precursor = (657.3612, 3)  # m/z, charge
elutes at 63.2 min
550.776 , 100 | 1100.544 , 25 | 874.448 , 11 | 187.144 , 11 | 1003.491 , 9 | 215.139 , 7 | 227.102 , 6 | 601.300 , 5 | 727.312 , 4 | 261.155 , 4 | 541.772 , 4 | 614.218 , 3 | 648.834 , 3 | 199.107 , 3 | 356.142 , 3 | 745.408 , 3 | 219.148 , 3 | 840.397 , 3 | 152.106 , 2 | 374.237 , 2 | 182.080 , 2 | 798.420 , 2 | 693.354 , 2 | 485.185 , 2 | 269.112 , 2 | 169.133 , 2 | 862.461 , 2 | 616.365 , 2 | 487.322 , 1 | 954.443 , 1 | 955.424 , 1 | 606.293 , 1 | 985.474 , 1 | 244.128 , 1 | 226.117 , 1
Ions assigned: 182.080 y1, 269.112 y2, 356.142 y3, 693.354 y12²⁺, 798.420 y14²⁺, 862.461 y15²⁺, 219.148 a2
Likeliest peptide: VFKPLPHENKPLTLSSY [0.90]
Formula: C93H144N22O25; Theoretical neutral mass: 1969.0673 Da; Backbone bonds with an ion: 6 of 16; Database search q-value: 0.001; Protein match: Cystatin-B (Cstb, G3IKQ6); Location: 69-85; Species: Cricetulus griseus; Peptide ends: one end was not made by the enzyme; Residues the ladder does not order: V1-F2, P4-L5, P6-L14

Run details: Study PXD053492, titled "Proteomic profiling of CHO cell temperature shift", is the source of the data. The sample originates from Cricetulus griseus. Recorded for this sample: strain: CHO-K1 (monoclonal antibody producing); material: cells; medium: SFM-II; treatment: 37 °C (no shift). Digestion of the proteins employed trypsin. For these measurements the instrument was Orbitrap Eclipse and fragmentation was done by HCD.